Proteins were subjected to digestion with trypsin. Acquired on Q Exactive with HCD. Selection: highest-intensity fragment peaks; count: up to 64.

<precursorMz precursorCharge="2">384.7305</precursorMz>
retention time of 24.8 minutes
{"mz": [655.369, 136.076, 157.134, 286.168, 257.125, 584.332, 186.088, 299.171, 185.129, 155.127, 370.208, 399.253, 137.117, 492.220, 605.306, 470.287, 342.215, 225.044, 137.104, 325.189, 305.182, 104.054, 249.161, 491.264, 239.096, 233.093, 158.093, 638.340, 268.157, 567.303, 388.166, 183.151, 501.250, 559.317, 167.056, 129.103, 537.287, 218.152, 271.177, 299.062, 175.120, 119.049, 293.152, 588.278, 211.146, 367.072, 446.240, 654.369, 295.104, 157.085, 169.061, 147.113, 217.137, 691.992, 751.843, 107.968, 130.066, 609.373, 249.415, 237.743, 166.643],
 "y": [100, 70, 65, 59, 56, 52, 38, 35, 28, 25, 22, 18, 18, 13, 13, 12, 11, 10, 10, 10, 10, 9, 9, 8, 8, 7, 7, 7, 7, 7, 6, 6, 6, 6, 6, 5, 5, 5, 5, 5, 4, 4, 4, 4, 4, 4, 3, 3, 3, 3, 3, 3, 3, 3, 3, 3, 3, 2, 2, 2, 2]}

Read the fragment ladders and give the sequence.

Charge 2+ and m/z 384.7305 put the neutral mass of the precursor at 767.446 Da.

y ions read from the C-terminal end; the starting point is water plus a proton (19.018):
y1 155.127: +136.109 = K(+8.01)
y2 286.168: +131.041 = M
y3 399.253: +113.085 = L/I
y4 470.287: +71.034 = A
y5 584.332: +114.045 = N
y6 655.369: +71.037 = A
From the last y ion up to MH+: 113.08 = L/I

b series read N-terminus first; origin at a proton (1.007):
b2 185.129: +184.122 = a gap consistent with A + L/I
b3 299.171: +114.042 = N
b4 370.208: +71.037 = A
From the last b ion to the whole peptide (MH+, less water): 380.24 = residues not identified by this step

The peptide comes out as IANAIMK[Label:13C(6)15N(2)], calculated mass 767.445 Da. Telling L from I takes more than these masses.

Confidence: 99%
Peak labels:
mz,ion
655.369,y6
157.134,a2
286.168,y2
257.125,ANA internal
584.332,y5
186.088,AN internal
299.171,b3
185.129,b2
155.127,y1
370.208,b4
399.253,y3
137.117,y1-H2O
470.287,y4
342.215,a4
104.054,M immonium
158.093,AN-CO internal
638.340,y6-NH3
268.157,y2-H2O
567.303,y5-NH3
271.177,a3